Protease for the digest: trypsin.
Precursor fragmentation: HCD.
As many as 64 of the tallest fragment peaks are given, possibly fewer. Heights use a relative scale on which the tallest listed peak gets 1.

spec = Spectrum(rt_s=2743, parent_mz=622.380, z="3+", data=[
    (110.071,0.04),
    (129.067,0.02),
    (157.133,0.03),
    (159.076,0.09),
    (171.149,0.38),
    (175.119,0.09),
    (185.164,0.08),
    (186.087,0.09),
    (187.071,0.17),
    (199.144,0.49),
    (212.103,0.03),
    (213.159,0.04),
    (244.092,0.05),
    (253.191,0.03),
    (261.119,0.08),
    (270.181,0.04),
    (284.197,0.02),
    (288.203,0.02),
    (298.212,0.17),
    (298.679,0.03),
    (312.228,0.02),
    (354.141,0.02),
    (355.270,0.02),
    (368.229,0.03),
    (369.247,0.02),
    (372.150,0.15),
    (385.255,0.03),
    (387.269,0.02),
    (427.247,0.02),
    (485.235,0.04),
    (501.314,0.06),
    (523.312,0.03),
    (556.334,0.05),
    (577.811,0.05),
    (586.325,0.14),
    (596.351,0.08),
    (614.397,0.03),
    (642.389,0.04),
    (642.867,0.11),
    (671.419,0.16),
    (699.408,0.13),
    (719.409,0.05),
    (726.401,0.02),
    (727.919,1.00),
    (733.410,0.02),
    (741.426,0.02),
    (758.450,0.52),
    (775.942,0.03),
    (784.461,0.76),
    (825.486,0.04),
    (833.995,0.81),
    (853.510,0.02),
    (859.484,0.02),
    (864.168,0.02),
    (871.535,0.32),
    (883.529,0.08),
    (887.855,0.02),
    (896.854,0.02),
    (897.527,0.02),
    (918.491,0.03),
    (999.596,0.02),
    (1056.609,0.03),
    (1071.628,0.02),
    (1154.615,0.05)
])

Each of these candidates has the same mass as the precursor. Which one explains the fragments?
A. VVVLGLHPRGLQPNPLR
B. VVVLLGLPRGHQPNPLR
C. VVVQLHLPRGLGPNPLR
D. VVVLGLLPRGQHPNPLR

D
b and y ions that find a matching peak: 13 for A, 14 for B, 10 for C and 16 for D.

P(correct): 0.99
Peak identities: {"175.119": "y(1)+", "288.203": "y(2)+", "385.255": "y(3)+", "596.351": "y(5)+", "298.679": "y(5)++", "733.410": "y(6)+", "918.491": "y(8)+", "586.325": "y(10)++", "642.867": "y(11)++", "699.408": "y(12)++", "727.919": "y(13)++", "784.461": "y(14)++", "523.312": "y(14)+++", "833.995": "y(15)++", "556.334": "y(15)+++", "883.529": "y(16)++", "199.144": "b(2)+", "298.212": "b(3)+", "368.229": "y(3)-NH3+", "1154.615": "y(10)-NH3+", "577.811": "y(10)-NH3++", "719.409": "y(13)-NH3++", "775.942": "y(14)-NH3++", "825.486": "y(15)-NH3++", "171.149": "a(2)+", "185.164": "internal VL-CO", "186.087": "internal GQ", "212.103": "internal PN", "213.159": "internal VL", "270.181": "internal VLG", "284.197": "internal LGL", "312.228": "internal VVL", "369.247": "internal VVLG", "110.071": "imm. H"}